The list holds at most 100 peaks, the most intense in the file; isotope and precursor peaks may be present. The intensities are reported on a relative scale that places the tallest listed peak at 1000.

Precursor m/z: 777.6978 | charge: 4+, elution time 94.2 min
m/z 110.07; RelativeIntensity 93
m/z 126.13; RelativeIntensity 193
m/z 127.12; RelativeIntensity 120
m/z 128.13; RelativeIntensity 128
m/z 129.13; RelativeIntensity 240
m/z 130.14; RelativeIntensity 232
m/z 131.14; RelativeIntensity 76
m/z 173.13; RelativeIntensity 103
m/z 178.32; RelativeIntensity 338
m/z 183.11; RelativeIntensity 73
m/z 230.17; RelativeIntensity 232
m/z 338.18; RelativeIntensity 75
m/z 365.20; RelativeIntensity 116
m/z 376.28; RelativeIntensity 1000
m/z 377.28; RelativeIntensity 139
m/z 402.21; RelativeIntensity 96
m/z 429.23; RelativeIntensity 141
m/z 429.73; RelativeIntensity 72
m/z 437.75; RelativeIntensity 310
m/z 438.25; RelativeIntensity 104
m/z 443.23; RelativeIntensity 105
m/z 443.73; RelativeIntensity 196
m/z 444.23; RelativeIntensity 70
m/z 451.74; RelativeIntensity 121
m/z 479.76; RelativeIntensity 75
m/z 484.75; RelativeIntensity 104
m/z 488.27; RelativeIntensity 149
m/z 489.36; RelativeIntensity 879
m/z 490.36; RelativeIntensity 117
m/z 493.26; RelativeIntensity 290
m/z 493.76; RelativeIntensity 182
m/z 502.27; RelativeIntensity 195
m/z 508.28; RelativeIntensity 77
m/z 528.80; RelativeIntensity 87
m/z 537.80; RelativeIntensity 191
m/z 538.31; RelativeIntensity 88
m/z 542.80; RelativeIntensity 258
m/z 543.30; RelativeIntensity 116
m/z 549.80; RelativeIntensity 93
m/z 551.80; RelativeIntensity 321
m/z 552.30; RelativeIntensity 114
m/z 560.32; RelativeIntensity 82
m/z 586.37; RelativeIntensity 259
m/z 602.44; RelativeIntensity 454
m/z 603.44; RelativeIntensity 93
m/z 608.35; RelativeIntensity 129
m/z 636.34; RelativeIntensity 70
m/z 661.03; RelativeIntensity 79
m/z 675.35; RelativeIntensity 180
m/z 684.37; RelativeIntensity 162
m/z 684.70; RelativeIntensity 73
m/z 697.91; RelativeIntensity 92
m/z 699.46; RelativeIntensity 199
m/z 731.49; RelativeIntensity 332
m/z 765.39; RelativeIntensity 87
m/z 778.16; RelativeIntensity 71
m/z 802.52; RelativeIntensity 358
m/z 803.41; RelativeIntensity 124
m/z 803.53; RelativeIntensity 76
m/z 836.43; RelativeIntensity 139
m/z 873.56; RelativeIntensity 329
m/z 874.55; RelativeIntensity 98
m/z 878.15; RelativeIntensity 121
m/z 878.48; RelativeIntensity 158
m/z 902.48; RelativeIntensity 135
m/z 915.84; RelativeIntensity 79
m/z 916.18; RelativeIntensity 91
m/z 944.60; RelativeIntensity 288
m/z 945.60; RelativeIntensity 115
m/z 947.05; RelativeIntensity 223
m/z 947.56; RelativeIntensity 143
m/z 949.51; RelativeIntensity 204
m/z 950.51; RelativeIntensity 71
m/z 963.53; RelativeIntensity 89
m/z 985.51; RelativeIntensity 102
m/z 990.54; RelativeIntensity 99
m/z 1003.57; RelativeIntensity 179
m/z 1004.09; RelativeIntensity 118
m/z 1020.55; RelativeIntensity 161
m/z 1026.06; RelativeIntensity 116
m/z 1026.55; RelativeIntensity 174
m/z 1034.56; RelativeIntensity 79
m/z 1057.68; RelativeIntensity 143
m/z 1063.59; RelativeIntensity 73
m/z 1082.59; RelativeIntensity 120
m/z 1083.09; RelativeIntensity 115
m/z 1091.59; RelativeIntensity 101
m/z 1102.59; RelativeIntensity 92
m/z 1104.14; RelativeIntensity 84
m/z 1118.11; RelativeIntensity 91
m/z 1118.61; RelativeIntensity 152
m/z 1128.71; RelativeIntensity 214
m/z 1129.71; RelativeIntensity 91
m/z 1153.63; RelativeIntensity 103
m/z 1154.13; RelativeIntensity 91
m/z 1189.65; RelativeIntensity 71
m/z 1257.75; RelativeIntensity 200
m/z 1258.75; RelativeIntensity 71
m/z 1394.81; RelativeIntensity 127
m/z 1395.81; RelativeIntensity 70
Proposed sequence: SK[TMT6plex]DDQVTVIGAGVTLHEALAAAELLK[TMT6plex]
Certainty: 0.55
Other candidates: K[TMT6plex]SDDQVTVIGAGVTLHEALAAAELLK[TMT6plex] (0.45)
The peaks leave doubt about the order of one residue pair.
Neutral mass: 3106.762 Da
Fragment ions, assuming the first:
110.07 imm(H)
126.13 reporter
127.12 reporter
128.13 reporter
129.13 reporter
130.14 reporter
131.14 reporter
230.17 whole tag
338.18 b4^2
376.28 y1
377.28 y1 M+1
402.21 b5^2
443.23 b6-NH3^2
451.74 b6^2
489.36 y2
490.36 y2 M+1
493.26 b7-H2O^2
493.76 b7-H2O^2 M+1
502.27 b7^2
542.80 b8-H2O^2
543.30 b8-H2O^2 M+1
551.80 b8^2
552.30 b8^2 M+1
560.32 b3
602.44 y3
608.35 b9^2
675.35 b4
684.37 b18^3
684.70 b18^3 M+1
697.91 y11^2
731.49 y4
802.52 y5
803.41 b5
803.53 y5 M+1
873.56 y6
902.48 b6
944.60 y7
945.60 y7 M+1
947.05 y17^2
947.56 y17^2 M+1
985.51 b7-H2O
990.54 b17^2
1026.06 b18^2
1026.55 b18^2 M+1
1057.68 y8
1082.59 b19^2
1083.09 b19^2 M+1
1102.59 b8
1118.11 b20^2
1118.61 b20^2 M+1
1128.71 y9
1129.71 y9 M+1
1153.63 b21^2
1154.13 b21^2 M+1
1257.75 y10
1258.75 y10 M+1
1394.81 y11
1395.81 y11 M+1

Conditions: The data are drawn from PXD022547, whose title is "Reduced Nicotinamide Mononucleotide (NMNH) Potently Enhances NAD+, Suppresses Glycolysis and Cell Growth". Sample from Homo sapiens. Sample conditions: material: cultured cells. Protein digestion was performed with trypsin. Acquired on Orbitrap Fusion Lumos with HCD.